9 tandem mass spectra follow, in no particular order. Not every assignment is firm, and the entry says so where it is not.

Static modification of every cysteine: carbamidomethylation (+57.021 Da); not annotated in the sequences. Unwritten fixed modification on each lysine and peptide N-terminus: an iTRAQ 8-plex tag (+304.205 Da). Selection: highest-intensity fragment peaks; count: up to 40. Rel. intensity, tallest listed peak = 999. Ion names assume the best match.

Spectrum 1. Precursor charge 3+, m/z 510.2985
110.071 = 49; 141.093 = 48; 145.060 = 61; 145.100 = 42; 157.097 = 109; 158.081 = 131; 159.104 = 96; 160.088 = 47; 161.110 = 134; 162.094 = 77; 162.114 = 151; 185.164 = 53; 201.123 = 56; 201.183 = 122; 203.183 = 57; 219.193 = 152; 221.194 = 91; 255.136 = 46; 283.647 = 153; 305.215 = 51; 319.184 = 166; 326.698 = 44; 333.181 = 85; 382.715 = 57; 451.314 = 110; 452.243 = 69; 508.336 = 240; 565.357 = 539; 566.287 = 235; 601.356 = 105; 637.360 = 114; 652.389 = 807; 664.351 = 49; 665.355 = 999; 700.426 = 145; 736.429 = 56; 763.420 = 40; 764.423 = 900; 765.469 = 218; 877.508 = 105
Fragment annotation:
* 451.314 = y1
* 508.336 = y2
* 565.357 = y3
* 652.389 = y4
* 326.698 = y4^2+
* 765.469 = y5
* 452.243 = b1
* 566.287 = b3
* 665.355 = b4
* 764.423 = b5
* 877.508 = b6
* 601.356 = b4-64
* 700.426 = b5-64
* 637.360 = a4
* 736.429 = a5
* 145.060 = int(SG)
* 157.097 = int(GV)
* 201.123 = int(IS)
* 305.215 = tag ion
Ranking:
* M[Oxidation]GGVVISGGK	99%
Mods: oxidation on M1
Formula: C52[13C]14H117N17[15N]2O19S
Bonds covered: 8 of 9
Order not fixed by the main ion series: none

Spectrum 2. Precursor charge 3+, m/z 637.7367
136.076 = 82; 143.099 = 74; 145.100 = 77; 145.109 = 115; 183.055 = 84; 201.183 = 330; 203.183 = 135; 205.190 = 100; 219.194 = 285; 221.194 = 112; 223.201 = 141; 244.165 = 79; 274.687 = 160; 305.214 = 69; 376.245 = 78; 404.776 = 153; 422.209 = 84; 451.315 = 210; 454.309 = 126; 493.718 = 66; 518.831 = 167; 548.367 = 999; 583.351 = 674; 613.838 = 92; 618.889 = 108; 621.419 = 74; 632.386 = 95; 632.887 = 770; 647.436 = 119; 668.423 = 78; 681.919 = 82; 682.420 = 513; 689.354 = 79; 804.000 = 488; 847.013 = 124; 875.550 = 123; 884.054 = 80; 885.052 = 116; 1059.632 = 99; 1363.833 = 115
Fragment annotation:
* 451.315 = y1
* 548.367 = y2
* 274.687 = y2^2+
* 647.436 = y3
* 875.550 = y5
* 376.245 = b1
* 404.776 = b2^2+
* 454.309 = b3^2+
* 518.831 = b4^2+
* 583.351 = b5^2+
* 632.887 = b6^2+
* 1363.833 = b7
* 682.420 = b7^2+
* 305.214 = tag ion
Ranking:
* AKVEEVVPK	99%
Mods: only the fixed ones
Formula: C66[13C]21H151N20[15N]3O23
Bonds covered: 8 of 8
Order not fixed by the main ion series: none

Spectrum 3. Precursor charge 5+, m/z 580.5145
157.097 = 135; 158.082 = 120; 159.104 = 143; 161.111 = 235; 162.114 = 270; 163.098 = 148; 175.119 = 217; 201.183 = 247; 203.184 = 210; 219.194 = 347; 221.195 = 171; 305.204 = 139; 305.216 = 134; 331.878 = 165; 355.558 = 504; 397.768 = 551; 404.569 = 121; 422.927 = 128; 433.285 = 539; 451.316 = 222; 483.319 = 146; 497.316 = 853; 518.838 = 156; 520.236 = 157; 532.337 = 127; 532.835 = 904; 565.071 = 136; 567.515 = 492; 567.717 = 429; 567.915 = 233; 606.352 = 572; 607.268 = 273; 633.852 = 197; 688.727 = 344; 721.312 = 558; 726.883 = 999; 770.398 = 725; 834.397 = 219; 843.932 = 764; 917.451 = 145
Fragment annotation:
* 175.119 = y1
* 520.236 = y4
* 607.268 = y5
* 721.312 = y6
* 834.397 = y7
* 633.852 = y8^2+
* 726.883 = y10^2+
* 770.398 = y11^2+
* 843.932 = y12^2+
* 917.451 = y13^2+
* 397.768 = b2^2+
* 433.285 = b3^2+
* 497.316 = b4^2+
* 532.835 = b5^2+
* 606.352 = b6^2+
* 688.727 = b11^3+
* 567.515 = parent-64^5+
* 305.216 = tag ion
* 567.717 = parent-64^5+ M+1
* 567.915 = parent-64^5+ M+2
Ranking:
* GKAQAM[Oxidation]FSGEKINSTEDR selected as M+1	99%
Mods: oxidation on M6
Formula: C102[13C]21H205N34[15N]3O40S
Bonds covered: 13 of 17
Order not fixed by the main ion series: G1-K2, G9-E10, T15-D17

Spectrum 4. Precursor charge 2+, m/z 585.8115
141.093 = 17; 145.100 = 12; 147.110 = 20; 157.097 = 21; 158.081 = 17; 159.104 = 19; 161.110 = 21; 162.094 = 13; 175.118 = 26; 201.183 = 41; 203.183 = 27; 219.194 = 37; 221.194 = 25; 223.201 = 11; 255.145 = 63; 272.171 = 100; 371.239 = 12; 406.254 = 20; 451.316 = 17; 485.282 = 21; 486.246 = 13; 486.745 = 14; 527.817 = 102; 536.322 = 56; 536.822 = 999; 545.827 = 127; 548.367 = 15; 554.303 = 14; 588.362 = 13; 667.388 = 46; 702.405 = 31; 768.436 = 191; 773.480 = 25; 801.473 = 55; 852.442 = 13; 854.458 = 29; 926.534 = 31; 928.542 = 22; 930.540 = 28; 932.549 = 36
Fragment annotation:
* 175.118 = y1
* 272.171 = y2
* 371.239 = y3
* 485.282 = y4
* 255.145 = y2-17
* 554.303 = y5-98
* 667.388 = y6-98
* 588.362 = b3-98
* 702.405 = b4-98
* 801.473 = b5-98
* 536.822 = parent-98^2+
Ranking:
* TLS[Phospho]NVPR	99%
Mods: phosphorylation on S3
Formula: C40[13C]7H84N14[15N]O17P
Bonds covered: 4 of 6
Order not fixed by the main ion series: T1-S3

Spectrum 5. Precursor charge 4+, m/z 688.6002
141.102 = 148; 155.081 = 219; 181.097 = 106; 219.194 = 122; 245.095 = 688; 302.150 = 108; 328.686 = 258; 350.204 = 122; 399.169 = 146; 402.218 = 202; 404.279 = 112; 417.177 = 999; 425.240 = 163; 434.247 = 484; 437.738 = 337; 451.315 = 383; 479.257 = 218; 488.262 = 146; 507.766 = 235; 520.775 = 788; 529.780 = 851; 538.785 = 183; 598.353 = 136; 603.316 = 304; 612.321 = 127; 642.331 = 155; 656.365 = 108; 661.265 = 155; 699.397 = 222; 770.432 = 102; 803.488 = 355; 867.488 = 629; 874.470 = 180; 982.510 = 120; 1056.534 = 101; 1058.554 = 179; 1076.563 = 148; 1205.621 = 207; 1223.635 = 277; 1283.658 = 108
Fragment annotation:
* 451.315 = y1
* 598.353 = y2
* 699.397 = y3
* 350.204 = y3^2+
* 770.432 = y4
* 867.488 = y5
* 434.247 = y5^2+
* 982.510 = y6
* 1283.658 = y9
* 642.331 = y9^2+
* 404.279 = b1
* 656.365 = b3
* 328.686 = b3^2+
* 402.218 = b4^2+
* 874.470 = b5
* 437.738 = b5^2+
* 488.262 = b6^2+
* 1076.563 = b7
* 538.785 = b7^2+
* 1223.635 = b8
* 612.321 = b8^2+
* 803.488 = y5-64
* 425.240 = y5-18^2+
* 479.257 = b6-18^2+
* 1058.554 = b7-18
* 529.780 = b7-18^2+
* 1205.621 = b8-18
* 603.316 = b8-18^2+
* 155.081 = int(PG)
* 245.095 = int(PM[Oxidation])
* 302.150 = int(PGF)
* 399.169 = int(PM[Oxidation]PG)
* 417.177 = int(PGFD)
* 661.265 = int(PM[Oxidation]PGFD)
Ranking:
* VHDFATTFPM[Oxidation]PGFDPATM[Oxidation]K selected as M+1	85%
* VHDFATTFP[Oxidation]MPGFDPATM[Oxidation]K selected as M+1	15%
Mods: oxidation on M10 and oxidation on M18
Formula: C111[13C]14H188N28[15N]2O35S2
Bonds covered: 14 of 18
Order not fixed by the main ion series: H2-D3, P9-M10, P11-F13

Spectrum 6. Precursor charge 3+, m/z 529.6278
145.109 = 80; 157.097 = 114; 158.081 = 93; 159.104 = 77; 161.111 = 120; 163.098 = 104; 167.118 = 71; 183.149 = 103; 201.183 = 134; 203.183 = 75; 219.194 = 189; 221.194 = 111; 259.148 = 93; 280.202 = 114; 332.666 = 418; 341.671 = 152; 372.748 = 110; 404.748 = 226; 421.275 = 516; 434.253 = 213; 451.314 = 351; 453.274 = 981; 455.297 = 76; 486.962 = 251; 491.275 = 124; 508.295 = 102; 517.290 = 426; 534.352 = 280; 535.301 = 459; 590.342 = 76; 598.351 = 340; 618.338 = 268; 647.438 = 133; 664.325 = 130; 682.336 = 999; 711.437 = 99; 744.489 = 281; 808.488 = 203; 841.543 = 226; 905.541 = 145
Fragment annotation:
* 451.314 = y1
* 598.351 = y2
* 711.437 = y3
* 808.488 = y4
* 404.748 = y4^2+
* 905.541 = y5
* 453.274 = y5^2+
* 434.253 = b1
* 535.301 = b2
* 682.336 = b3
* 534.352 = y2-64
* 647.438 = y3-64
* 744.489 = y4-64
* 372.748 = y4-64^2+
* 841.543 = y5-64
* 421.275 = y5-64^2+
* 517.290 = b2-18
* 618.338 = b3-64
* 664.325 = b3-18
* 508.295 = parent-64^3+
Ranking:
* ETM[Oxidation]PPLM[Oxidation]K	99%
Mods: oxidation on M3 and oxidation on M7
Formula: C55[13C]14H119N15[15N]2O20S2
Bonds covered: 7 of 7
Order not fixed by the main ion series: none

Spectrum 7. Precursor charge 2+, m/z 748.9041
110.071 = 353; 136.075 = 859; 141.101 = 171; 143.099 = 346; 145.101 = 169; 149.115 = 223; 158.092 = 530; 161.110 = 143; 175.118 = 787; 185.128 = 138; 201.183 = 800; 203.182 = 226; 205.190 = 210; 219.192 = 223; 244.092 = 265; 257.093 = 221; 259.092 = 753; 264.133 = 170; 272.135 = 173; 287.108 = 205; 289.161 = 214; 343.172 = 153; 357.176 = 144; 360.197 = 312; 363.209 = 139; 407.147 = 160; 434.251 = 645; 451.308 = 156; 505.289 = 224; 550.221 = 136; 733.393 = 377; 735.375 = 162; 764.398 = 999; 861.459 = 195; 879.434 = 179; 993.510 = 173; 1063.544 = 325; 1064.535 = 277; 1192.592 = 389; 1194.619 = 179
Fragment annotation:
* 175.118 = y1
* 289.161 = y3
* 360.197 = y4
* 764.398 = y7
* 879.434 = y8
* 1063.544 = y10
* 434.251 = b1
* 505.289 = b2
* 733.393 = b4
* 861.459 = b5
* 158.092 = y1-17
* 272.135 = y3-17
* 343.172 = y4-17
* 185.128 = int(AL)
* 244.092 = int(DQ)
* 357.176 = int(LDQ)
* 407.147 = int(DQY)
* 136.075 = immonium Y
* 1064.535 = y10 M+1
Ranking:
* EALDQYLAGGR	99%
Mods: only the fixed ones
Formula: C58[13C]7H105N18[15N]O21
Bonds covered: 8 of 10
Order not fixed by the main ion series: Y6-L7

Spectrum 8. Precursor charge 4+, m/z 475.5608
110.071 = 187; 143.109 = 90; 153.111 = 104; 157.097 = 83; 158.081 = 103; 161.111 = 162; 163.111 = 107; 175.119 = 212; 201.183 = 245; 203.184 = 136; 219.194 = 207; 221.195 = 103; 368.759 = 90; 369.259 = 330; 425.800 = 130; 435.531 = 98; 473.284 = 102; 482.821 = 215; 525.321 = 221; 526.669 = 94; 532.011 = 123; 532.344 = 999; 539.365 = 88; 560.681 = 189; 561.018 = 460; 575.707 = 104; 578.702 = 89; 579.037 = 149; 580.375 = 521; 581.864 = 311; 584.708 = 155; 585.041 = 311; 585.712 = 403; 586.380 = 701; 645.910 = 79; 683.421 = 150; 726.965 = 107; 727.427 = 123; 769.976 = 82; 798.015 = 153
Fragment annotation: nothing assigned
Ranking: no peptide assigned

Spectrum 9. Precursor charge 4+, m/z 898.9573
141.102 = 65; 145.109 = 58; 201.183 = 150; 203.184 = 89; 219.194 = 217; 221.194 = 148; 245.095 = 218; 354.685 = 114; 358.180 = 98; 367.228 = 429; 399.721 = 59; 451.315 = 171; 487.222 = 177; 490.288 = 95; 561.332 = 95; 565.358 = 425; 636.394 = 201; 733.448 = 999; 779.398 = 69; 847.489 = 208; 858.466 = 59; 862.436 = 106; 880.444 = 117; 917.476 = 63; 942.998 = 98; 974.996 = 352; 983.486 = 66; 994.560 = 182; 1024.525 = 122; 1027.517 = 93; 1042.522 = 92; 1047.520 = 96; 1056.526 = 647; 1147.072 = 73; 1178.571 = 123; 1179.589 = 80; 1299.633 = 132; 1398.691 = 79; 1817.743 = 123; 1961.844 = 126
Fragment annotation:
* 451.315 = y1
* 565.358 = y2
* 636.394 = y3
* 733.448 = y4
* 367.228 = y4^2+
* 847.489 = y5
* 994.560 = y6
* 490.288 = b2
* 561.332 = b3
* 779.398 = b5
* 880.444 = b6
* 1027.517 = b7
* 917.476 = b12^2+
* 974.996 = b13^2+
* 1056.526 = b14^2+
* 1178.571 = b16^2+
* 1299.633 = b18^2+
* 1398.691 = y19-17^2+
* 862.436 = b6-18
* 1047.520 = b14-18^2+
* 245.095 = int(PM[Oxidation])
* 358.180 = int(PM[Oxidation]L)
* 487.222 = int(PM[Oxidation]LE)
Ranking:
* GQAM[Oxidation]ATFGTESKDYPM[Oxidation]LEFNPANK selected as M+1	85%
* GQAM[Oxidation]ATFGTESKDYP[Oxidation]MLEFNPANK selected as M+1	10%
Mods: oxidation on M4 and oxidation on M16
Formula: C137[13C]21H247N38[15N]3O49S2
Bonds covered: 15 of 23
Order not fixed by the main ion series: G1-Q2, M4-A5, G8-K12, P15-M16, L17-E18

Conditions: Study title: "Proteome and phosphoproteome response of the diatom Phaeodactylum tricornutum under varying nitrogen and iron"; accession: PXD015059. The biological material was derived from Phaeodactylum tricornutum. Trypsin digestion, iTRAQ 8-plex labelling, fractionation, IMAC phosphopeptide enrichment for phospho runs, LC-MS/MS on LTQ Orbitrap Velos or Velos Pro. Instrument of acquisition: LTQ Orbitrap Velos.